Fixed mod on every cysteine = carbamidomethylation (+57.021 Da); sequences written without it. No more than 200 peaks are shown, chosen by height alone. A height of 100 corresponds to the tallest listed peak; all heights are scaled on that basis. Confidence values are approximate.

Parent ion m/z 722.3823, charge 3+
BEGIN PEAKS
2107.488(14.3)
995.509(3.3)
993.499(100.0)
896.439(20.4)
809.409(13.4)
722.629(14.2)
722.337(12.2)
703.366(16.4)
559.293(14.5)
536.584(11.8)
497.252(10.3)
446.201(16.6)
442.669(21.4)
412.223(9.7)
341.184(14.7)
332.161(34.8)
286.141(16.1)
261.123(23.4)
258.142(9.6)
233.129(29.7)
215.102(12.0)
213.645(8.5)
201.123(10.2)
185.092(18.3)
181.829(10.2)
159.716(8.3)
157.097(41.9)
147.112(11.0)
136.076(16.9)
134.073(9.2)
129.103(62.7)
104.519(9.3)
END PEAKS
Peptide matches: {"GVTTAPYANIALPSYNNTGIK": "90%"}
Mods: none
Error: +4.0 ppm
Share of listed intensity explained: 74%
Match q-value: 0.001
From protein: Outer membrane efflux protein (HMPREF9195_01034, A0AA87TF86)
Location: 89-109
Precursor neutral mass: 2164.125 Da
Residues the ladder does not order: T4-L12, Y15-I20
Peak labels: 993.50 -> y9 | 129.10 -> a2 | 157.10 -> b2 | 332.16 -> int. APY | 233.13 -> int. PY-CO | 261.12 -> int. PY | 896.44 -> y8 | 185.09 -> int. PS | 136.08 -> Y immonium | 446.20 -> int. PYAN | 703.37 -> y20 3+ | 341.18 -> b4-H2O | 809.41 -> y7 | 147.11 -> y1 | 497.25 -> y9 2+ | 201.12 -> y4-NH3 2+ | 412.22 -> b5-H2O | 258.14 -> b3

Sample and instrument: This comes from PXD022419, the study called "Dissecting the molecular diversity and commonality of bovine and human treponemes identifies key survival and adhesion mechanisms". Sample details: material: cell pellet. Peptides were produced with trypsin as the protease. Mass spectrometer used: Q Exactive.